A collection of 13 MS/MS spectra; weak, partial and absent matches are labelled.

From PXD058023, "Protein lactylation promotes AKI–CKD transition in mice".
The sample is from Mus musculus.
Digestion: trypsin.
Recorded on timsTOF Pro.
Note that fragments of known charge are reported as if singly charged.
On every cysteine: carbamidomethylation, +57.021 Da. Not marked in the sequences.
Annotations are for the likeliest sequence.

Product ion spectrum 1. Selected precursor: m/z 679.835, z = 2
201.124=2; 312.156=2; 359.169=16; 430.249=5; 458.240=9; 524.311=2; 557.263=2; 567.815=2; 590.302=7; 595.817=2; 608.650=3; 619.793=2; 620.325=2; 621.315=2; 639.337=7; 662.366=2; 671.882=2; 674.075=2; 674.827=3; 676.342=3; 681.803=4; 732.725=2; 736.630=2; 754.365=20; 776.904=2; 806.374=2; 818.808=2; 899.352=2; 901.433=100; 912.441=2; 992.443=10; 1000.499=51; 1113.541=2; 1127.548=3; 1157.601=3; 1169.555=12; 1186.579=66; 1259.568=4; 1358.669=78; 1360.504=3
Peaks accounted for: 524.311 (y3+ +K(+86.04)YK) | 639.337 (y4+ +D) | 754.365 (y5+ +D) | 901.433 (y6+ +F) | 1000.499 (y7+ +V) | 1186.579 (y8+ +W) | 359.169 (b3+ +TAW) | 458.240 (b4+ +V) | 1169.555 (y8-NH3+) | 430.249 (a4+) | 1358.669 (parent+)
Call: TAWVFDDK(+86.04)YK
Confidence: favoured
Competing matches: TAWVFDDKYK(+86.04) - outside chance

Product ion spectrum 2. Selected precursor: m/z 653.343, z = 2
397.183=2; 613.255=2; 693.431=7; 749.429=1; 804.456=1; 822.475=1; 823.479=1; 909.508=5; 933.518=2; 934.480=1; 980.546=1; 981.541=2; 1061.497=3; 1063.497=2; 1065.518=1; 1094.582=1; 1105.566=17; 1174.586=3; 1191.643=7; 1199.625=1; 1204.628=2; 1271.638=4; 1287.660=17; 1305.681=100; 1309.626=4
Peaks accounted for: 693.431 (y5+) | 822.475 (y6+ +E) | 909.508 (y7+ +S) | 980.546 (y8+ +A) | 1094.582 (y9+ +N) | 1191.643 (y10+ +P) | 397.183 (b4+) | 613.255 (b6+ +SE) | 1061.497 (b9+ +PK(+86.04)H) | 1174.586 (b10+ +L) | 804.456 (y6-H2O+) | 1305.681 (parent+) | 981.541 (y8+ isotope)
Call: NPNASEPK(+86.04)HLL
Confidence: probable
PTMs: hydroxyisobutyrylation on K8
Molecular formula: C57H92N16O19
Matched intensity: 71%
Bonds covered: 8 of 10
Order not fixed by the main ion series: P7-H9

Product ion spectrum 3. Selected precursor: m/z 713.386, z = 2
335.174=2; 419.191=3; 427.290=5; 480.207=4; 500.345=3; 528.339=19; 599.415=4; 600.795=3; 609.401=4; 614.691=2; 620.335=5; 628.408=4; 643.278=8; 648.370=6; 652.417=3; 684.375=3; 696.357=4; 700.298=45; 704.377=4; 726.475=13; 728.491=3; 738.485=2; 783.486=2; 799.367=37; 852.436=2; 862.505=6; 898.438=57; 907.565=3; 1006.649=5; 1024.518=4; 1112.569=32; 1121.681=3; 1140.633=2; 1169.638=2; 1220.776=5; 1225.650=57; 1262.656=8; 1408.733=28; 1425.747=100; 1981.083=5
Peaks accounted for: 480.207 (y4+) | 643.278 (y5+ +Y) | 700.298 (y6+ +G) | 799.367 (y7+ +V) | 898.438 (y8+ +V) | 1112.569 (y9+ +K(+86.04)) | 1225.650 (y10+ +I) | 528.339 (b4+) | 726.475 (b6+ +VV) | 609.401 (b5-H2O+) | 500.345 (a4+) | 704.377 (parent-H2O++) | 427.290 (int(IK(+86.04)V))
Call: SIIK(+86.04)VVGYDMSK
Confidence: probable
PTMs: hydroxyisobutyrylation on K4
Molecular formula: C64H108N14O20S
Matched intensity: 57%
Bonds covered: 7 of 11
Order not fixed by the main ion series: S1-I2, D9-K12

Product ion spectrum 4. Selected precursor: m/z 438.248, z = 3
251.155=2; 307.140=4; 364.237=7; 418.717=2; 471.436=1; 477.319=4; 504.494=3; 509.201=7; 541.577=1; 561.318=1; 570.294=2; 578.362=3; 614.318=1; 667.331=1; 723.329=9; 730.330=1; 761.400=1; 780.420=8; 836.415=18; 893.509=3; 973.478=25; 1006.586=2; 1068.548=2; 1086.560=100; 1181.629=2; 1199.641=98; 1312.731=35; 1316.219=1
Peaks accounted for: 307.140 (y2+ +CK) | 509.201 (y4+ +SD) | 723.329 (y5+ +K(+86.04)) | 836.415 (y6+ +L) | 418.717 (y6++) | 973.478 (y7+ +H) | 1086.560 (y8+ +I) | 1199.641 (y9+ +I) | 477.319 (b4+) | 1006.586 (b8+) | 1068.548 (y8-H2O+) | 1181.629 (y9-H2O+) | 1312.731 (parent+) | 578.362 (int(IHLK(+86.04)))
Call: IIIHLK(+86.04)SDCK
Confidence: probable
PTMs: hydroxyisobutyrylation on K6
Molecular formula: C58H101N15O17S
Matched intensity: 90%
Bonds covered: 7 of 9
Order not fixed by the main ion series: S7-D8, C9-K10

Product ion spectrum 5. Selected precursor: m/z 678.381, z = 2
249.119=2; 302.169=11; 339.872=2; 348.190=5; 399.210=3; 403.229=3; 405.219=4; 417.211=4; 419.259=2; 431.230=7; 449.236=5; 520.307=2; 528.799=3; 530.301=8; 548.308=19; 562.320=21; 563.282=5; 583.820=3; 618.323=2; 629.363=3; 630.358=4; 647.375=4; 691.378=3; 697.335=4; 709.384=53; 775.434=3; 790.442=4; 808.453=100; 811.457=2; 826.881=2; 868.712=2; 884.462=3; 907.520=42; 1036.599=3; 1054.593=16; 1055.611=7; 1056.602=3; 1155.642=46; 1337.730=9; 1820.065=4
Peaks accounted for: 348.190 (y3+ +NSK) | 562.320 (y4+ +K(+86.04)) | 709.384 (y5+ +F) | 808.453 (y6+ +V) | 907.520 (y7+ +V) | 1054.593 (y8+ +F) | 1155.642 (y9+ +T) | 302.169 (b3+ +SIT) | 449.236 (b4+ +F) | 548.308 (b5+ +V) | 647.375 (b6+ +V) | 691.378 (y5-H2O+) | 790.442 (y6-H2O+) | 1036.599 (y8-H2O+) | 431.230 (b4-H2O+) | 530.301 (b5-H2O+) | 629.363 (b6-H2O+) | 563.282 (int(FK(+86.04)NS))
Call: SITFVVFK(+86.04)NSK
Confidence: probable
PTMs: hydroxyisobutyrylation on K8
Molecular formula: C64H102N14O18
Matched intensity: 83%
Bonds covered: 7 of 10
Order not fixed by the main ion series: S1-I2, N9-K11

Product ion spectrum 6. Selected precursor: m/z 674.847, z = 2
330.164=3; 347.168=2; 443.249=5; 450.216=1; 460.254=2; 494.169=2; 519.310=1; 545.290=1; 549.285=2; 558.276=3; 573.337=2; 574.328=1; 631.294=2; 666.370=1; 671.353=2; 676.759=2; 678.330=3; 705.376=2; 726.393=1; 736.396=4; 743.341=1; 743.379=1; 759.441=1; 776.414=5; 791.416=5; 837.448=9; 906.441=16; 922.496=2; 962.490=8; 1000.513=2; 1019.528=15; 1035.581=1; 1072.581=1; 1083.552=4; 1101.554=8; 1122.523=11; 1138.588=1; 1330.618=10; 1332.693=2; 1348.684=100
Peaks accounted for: 450.216 (y4+) | 549.285 (y5+ +V) | 678.330 (y6+ +E) | 791.416 (y7+ +L) | 906.441 (y8+ +D) | 1019.528 (y9+ +L) | 330.164 (b2+ +DK(+86.04)) | 443.249 (b3+ +L) | 558.276 (b4+ +D) | 671.353 (b5+ +L) | 1000.513 (b8+ +EVT) | 1348.684 (parent+)
Call: DK(+86.04)LDLEVTDSK
Confidence: probable
PTMs: hydroxyisobutyrylation on K2
Molecular formula: C57H97N13O24
Matched intensity: 63%
Bonds covered: 7 of 10
Order not fixed by the main ion series: D1-K2, D9-K11

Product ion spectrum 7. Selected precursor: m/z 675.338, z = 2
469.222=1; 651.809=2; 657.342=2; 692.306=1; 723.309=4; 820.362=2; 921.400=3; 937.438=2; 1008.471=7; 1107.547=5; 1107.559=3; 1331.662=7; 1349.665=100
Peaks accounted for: 723.309 (y6+) | 937.438 (y7+ +K(+86.04)) | 469.222 (y7++) | 1008.471 (y8+ +A) | 1107.547 (y9+ +V) | 1349.665 (parent+)
Call: IEVAK(+86.04)M(+15.99)DGTQR
Confidence: uncertain

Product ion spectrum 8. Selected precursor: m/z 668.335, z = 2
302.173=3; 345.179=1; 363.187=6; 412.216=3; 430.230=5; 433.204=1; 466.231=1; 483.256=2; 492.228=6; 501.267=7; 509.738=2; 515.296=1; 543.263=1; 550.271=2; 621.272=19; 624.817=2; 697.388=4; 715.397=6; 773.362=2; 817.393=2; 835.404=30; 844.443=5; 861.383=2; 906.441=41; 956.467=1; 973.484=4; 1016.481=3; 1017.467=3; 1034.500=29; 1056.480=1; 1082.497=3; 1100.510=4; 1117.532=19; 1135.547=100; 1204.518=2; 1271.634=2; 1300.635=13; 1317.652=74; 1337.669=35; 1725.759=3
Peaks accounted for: 363.187 (y3+ +SEK) | 492.228 (y4+ +E) | 621.272 (y5+ +E) | 835.404 (y6+ +K(+86.04)) | 906.441 (y7+ +A) | 1034.500 (y8+ +Q) | 1135.547 (y9+ +T) | 624.817 (y10++ +L) | 302.173 (b3+ +SLT) | 430.230 (b4+ +Q) | 501.267 (b5+ +A) | 715.397 (b6+ +K(+86.04)) | 844.443 (b7+ +E) | 973.484 (b8+ +E) | 345.179 (y3-H2O+) | 817.393 (y6-H2O+) | 1016.481 (y8-H2O+) | 1017.467 (y8-NH3+) | 1117.532 (y9-H2O+) | 412.216 (b4-H2O+) | 483.256 (b5-H2O+) | 697.388 (b6-H2O+)
Call: SLTQAK(+86.04)EESEK
Confidence: probable
PTMs: hydroxyisobutyrylation on K6
Molecular formula: C55H94N14O24
Matched intensity: 67%
Bonds covered: 8 of 10
Order not fixed by the main ion series: S9-K11

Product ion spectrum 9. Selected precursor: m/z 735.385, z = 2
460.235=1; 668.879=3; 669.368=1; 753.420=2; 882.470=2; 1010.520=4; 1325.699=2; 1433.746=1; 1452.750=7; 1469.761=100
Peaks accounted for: 753.420 (y6+) | 882.470 (y7+ +E) | 1010.520 (y8+ +Q) | 1325.699 (y10+ +TK(+86.04)) | 460.235 (b4+)
Call: GSTK(+86.04)QEQDLLHK
Confidence: uncertain

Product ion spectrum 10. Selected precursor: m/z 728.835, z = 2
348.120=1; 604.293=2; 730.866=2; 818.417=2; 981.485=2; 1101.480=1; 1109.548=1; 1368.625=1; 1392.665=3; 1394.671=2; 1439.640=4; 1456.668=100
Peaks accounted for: 604.293 (y5+) | 818.417 (y6+ +K(+86.04)) | 981.485 (y7+ +Y) | 1109.548 (y8+ +Q) | 348.120 (b3+ +M(+15.99)AE)
Call: M(+15.99)AEQYK(+86.04)EQAEK
Confidence: uncertain

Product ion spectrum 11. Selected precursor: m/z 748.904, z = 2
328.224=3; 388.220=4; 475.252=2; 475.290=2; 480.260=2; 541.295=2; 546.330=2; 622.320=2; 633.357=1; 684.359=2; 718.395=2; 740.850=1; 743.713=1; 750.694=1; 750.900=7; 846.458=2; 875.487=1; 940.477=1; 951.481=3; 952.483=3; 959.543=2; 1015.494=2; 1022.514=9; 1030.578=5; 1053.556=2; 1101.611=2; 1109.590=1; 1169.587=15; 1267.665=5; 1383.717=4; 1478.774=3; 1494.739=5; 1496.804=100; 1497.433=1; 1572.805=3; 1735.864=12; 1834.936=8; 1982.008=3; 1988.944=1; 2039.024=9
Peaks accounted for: 388.220 (y4+) | 475.252 (y5+ +S) | 622.320 (y6+ +F) | 951.481 (y9+ +SLE) | 1022.514 (y10+ +A) | 1169.587 (y11+ +F) | 1383.717 (y12+ +K(+86.04)) | 328.224 (b2+ +IK(+86.04)) | 475.290 (b3+ +F) | 546.330 (b4+ +A) | 633.357 (b5+ +S) | 875.487 (b7+ +LE) | 1109.590 (b9+ +FS) | 1496.804 (parent+) | 952.483 (y9+ isotope)
Call: IK(+86.04)FASLEFSPGSK
Confidence: probable
PTMs: hydroxyisobutyrylation on K2
Molecular formula: C70H109N15O21
Matched intensity: 64%
Bonds covered: 8 of 12
Order not fixed by the main ion series: L6-E7, P10-K13

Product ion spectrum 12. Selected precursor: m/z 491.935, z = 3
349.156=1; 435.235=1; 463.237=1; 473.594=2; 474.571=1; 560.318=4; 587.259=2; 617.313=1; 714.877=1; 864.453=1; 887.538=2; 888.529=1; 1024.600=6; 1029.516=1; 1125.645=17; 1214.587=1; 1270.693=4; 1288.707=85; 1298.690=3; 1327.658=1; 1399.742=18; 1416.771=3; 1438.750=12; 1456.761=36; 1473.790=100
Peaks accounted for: 560.318 (y4+) | 887.538 (y6+ +K(+86.04)I) | 1024.600 (y7+ +H) | 1125.645 (y8+ +T) | 1288.707 (y9+ +Y) | 1416.771 (y10+ +Q) | 349.156 (b3+ +GQY) | 587.259 (b5+ +TH) | 1214.587 (b9+) | 1270.693 (y9-H2O+) | 1399.742 (y10-NH3+) | 1473.790 (parent+)
Call: GQYTHK(+86.04)IYHLK
Confidence: probable
PTMs: hydroxyisobutyrylation on K6
Molecular formula: C69H104N18O18
Matched intensity: 79%
Bonds covered: 7 of 10
Order not fixed by the main ion series: K6-I7, Y8-H9, L10-K11

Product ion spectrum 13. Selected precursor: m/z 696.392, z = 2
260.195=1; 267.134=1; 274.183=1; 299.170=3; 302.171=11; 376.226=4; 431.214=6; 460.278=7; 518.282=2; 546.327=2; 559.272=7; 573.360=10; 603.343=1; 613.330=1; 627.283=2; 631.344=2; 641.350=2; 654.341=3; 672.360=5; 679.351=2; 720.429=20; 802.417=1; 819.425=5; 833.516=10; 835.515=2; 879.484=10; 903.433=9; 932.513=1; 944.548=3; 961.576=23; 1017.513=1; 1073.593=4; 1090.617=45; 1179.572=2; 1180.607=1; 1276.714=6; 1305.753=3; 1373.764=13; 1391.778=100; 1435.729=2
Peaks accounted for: 260.195 (y2+ +LK) | 460.278 (y4+ +EA) | 573.360 (y5+ +L) | 720.429 (y6+ +F) | 833.516 (y7+ +L) | 961.576 (y8+ +Q) | 1090.617 (y9+ +E) | 302.171 (b2+ +SK(+86.04)) | 431.214 (b3+ +E) | 559.272 (b4+ +Q) | 672.360 (b5+ +L) | 819.425 (b6+ +F) | 932.513 (b7+ +L) | 944.548 (y8-NH3+) | 1073.593 (y9-NH3+) | 654.341 (b5-H2O+) | 1391.778 (parent+)
Call: SK(+86.04)EQLFLEALK
Confidence: probable
PTMs: hydroxyisobutyrylation on K2
Molecular formula: C64H106N14O20
Matched intensity: 79%
Bonds covered: 7 of 10
Order not fixed by the main ion series: S1-K2, E8-A9, L10-K11